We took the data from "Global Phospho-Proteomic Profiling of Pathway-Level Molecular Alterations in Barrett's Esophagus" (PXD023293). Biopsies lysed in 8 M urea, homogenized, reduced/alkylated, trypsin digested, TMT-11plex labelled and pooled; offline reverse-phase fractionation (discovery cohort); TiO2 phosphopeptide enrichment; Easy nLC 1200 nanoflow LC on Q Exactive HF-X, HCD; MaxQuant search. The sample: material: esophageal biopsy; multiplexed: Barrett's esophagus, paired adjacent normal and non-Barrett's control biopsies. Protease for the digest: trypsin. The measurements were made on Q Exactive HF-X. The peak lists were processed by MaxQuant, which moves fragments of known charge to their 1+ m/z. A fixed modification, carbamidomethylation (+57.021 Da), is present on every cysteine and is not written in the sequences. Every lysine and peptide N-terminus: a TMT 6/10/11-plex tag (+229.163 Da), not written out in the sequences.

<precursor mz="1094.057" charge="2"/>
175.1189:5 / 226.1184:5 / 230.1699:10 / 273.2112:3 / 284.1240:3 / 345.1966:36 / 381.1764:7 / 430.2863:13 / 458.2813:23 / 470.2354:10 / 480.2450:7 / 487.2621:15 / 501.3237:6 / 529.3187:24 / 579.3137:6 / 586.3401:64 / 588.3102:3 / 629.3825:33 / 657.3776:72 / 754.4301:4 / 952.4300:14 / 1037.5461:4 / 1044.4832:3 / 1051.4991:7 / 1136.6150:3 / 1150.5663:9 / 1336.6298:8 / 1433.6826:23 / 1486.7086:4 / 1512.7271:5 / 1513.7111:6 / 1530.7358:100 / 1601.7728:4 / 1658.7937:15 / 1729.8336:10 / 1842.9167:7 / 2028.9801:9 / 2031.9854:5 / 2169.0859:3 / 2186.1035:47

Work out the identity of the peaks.
175.12 y1
226.12 int. PQ
230.17 tag ion
284.12 int. PGE
345.20 b1
381.18 int. PPGE
430.29 a2
458.28 b2
470.24 y4-NH3
480.25 int. PPGEV
487.26 y4
501.32 a3
529.32 b3
579.31 int. PPGEVV
586.34 b4
588.31 y5
629.38 a5
657.38 b5
754.43 b6
952.43 y8
1037.55 b9
1051.50 y9
1136.62 b10
1150.57 y10
1336.63 y12
1433.68 y13
1512.73 y14-H2O
1513.71 y14-NH3
1530.74 y14
1601.77 y15
1658.79 y16
1729.83 y17
1842.92 y18

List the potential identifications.
DLAGAPPGEVVGCFTPQSR
Confidence: confident

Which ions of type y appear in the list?
y1, y4, y5, y8, y9, y10, y12, y13, y14, y15, y16, y17 and y18.

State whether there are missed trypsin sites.
None.